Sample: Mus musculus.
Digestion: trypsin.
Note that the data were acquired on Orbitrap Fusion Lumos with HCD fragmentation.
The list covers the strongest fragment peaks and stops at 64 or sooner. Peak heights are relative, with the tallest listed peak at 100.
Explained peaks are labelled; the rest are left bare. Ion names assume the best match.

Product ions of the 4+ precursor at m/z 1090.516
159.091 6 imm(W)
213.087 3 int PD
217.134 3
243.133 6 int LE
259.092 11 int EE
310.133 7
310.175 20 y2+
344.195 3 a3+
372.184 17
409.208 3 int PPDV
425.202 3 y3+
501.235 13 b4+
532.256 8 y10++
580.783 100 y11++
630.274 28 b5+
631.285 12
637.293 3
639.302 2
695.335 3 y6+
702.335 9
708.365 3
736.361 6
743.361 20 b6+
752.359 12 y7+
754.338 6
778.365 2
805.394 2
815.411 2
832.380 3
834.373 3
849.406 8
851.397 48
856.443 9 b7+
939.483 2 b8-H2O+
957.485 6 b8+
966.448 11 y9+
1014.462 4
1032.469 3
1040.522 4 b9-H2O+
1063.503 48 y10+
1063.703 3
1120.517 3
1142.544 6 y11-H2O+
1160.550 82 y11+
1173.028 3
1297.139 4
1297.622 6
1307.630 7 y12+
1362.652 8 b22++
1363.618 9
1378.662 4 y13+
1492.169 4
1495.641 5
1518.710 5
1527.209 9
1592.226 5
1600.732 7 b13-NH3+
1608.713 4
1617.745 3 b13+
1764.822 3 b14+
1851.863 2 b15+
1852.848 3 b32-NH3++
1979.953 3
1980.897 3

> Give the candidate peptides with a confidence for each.
[Gln->pyro-Glu]-QFLEELLTTQC[Carbamidomethyl]DRFSQEEIKNMWAAFPPDVGGNVDYK 0.99